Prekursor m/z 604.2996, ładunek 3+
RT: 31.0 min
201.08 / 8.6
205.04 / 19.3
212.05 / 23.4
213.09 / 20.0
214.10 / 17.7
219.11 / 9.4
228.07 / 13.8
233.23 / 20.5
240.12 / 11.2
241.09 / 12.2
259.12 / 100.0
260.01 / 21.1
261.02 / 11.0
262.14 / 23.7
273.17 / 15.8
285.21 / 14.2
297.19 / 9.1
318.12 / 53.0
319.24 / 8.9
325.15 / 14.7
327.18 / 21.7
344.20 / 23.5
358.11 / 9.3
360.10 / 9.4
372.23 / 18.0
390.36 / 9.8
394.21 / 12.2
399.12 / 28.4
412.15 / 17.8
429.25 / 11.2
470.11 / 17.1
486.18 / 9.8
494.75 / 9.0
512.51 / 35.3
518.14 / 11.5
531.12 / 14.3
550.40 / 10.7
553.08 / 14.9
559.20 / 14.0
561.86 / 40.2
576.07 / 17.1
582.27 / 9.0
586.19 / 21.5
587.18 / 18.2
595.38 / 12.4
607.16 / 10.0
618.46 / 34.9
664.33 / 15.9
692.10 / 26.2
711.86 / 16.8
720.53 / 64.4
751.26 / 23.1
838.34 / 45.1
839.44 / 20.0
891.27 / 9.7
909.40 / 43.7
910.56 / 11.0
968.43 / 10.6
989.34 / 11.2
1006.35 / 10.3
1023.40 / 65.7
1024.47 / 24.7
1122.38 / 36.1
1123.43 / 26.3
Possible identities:
#1 SGNLGFIVNASSGHAHDK	0.99
PTMs: none; Molecular formula: C77H119N25O26; Monoisotopic mass: 1809.8758 Da; Error: +0.6 ppm; Bond coverage: 14 of 17; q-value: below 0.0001; Protein: Uncharacterized protein YdhF (ydhF, O05497); Protein positions: 180-197; Species: Bacillus subtilis; Observed mass: 1809.877 Da
Fragment ions: 259.12 b(3)+, 1023.40 y(10)+, 720.53 y(14)++, 838.34 y(8)+, 909.40 y(9)+, 561.86 y(11)++, 1122.38 y(11)+, 512.51 y(10)++, 618.46 y(12)++, 399.12 y(3)+, 1123.43 y(11)+ isotope, 692.10 y(13)++, 1024.47 y(10)+ isotope, 262.14 y(2)+, 751.26 y(7)+, 839.44 y(8)+ isotope, 372.23 b(4)+, 412.15 b(5)-NH3+, 470.11 y(4)+, 664.33 y(6)+, 559.20 b(6)-NH3+, 241.09 b(3)-H2O+, 429.25 b(5)+, 910.56 y(9)+ isotope, 1006.35 y(10)-NH3+, 607.16 y(5)+

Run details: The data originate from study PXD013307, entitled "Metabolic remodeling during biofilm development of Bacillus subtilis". The sample was taken from Bacillus subtilis subsp. subtilis NCIB 3610 = ATCC 6051 = DSM 10. Experimental condition: strain: NCIB 3610; material: pellicle biofilm cells; time: 32 h. Digestion was done with trypsin. The fragments were produced by HCD. Fragment m/z values are accurate only to about 0.5.